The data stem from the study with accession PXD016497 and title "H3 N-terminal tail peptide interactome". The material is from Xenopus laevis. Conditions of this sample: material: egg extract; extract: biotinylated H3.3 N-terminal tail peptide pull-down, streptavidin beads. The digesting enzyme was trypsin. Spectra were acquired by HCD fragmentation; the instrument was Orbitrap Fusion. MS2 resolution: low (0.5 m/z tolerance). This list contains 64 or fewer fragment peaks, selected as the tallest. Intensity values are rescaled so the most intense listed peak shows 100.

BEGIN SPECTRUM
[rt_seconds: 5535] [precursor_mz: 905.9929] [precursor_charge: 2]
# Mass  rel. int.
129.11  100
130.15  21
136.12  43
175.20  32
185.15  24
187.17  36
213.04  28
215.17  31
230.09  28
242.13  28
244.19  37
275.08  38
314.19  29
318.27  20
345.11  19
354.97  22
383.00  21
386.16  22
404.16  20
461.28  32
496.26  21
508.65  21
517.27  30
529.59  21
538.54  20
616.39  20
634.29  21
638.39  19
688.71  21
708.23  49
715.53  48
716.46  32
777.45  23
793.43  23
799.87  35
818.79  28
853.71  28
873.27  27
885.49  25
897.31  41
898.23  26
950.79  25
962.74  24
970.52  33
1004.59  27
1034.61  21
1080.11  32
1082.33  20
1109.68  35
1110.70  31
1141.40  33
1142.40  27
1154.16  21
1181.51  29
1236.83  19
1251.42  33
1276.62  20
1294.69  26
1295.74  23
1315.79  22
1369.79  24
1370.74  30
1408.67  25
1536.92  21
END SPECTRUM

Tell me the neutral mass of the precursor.
1809.971 Da, found by subtracting 1.00728 from the m/z and multiplying the difference by 2.

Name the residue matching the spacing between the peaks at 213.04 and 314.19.
The interval measures 101.15 and matches threonine (T), residue mass 101.05.

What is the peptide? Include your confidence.
(+42.01)-AVTQEHVLNFLLEQK
Chance of being right: 99%

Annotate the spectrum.
y(1)-H2O = 129.11, a(2) = 185.15, b(2) = 213.04, y(2) = 275.08, b(3) = 314.19, y(3)-H2O = 386.16, y(3) = 404.16, y(4) = 517.27, b(6) = 708.23, y(6) = 777.45, y(13)^2 = 799.87, precursor-H2O^2 = 897.31, y(8) = 1004.59, b(10) = 1181.51, b(11)-H2O = 1276.62, b(11) = 1294.69, b(11) iso1 = 1295.74, y(11) = 1369.79